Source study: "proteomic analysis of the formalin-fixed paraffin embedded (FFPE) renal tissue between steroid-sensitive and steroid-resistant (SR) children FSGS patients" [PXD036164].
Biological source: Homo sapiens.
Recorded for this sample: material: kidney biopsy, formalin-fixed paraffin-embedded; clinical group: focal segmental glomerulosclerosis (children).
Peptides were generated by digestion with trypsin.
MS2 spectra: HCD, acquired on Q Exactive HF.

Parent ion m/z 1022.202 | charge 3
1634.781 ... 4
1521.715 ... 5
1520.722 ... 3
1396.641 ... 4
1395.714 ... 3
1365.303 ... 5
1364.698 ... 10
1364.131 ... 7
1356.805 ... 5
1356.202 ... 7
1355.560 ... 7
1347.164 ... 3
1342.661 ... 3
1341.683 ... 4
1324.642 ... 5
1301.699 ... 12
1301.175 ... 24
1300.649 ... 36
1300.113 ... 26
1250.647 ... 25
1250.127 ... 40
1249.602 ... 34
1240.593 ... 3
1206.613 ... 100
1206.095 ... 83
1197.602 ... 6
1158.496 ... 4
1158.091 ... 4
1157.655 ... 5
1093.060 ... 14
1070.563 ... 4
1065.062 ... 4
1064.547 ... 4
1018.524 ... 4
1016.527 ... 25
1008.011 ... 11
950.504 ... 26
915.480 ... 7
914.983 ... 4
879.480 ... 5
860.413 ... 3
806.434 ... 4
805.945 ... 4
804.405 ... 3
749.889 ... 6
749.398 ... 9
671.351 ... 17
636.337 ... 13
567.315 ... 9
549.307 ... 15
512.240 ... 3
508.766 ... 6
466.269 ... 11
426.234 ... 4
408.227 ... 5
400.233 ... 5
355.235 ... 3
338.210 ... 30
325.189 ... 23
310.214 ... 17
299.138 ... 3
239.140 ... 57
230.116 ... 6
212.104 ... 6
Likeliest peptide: [+27.9949]-LPVQTSPEGLDAAFIGVPLDTGTSNRPGAR (0.85)
PTMs: formylation on the N-terminus | Elemental formula: C133H214N38O45 | Cleavages seen: 16 of 29 | Taxon: Homo sapiens | Precursor neutral mass: 3063.584 Da
Fragment ions:
y(4) 400.233
y(9) 915.480
y(10) 1016.527
y(10)++ 508.766
y(13) 1341.683
y(13)++ 671.351
y(15)++ 749.398
y(16)++ 805.945
y(17)++ 879.480
y(18)++ 914.983
y(19)++ 950.504
y(20)++ 1008.011
y(21)++ 1064.547
y(22)++ 1093.060
b(2) 239.140
b(3) 338.210
b(4) 466.269
b(5) 567.315
y(13)-NH3 1324.642
y(24)-NH3++ 1197.602
b(5)-H2O 549.307
b(6)-H2O 636.337
a(3) 310.214
internal-PVQ 325.189
internal-PVQT 426.234
internal-PEGLD 512.240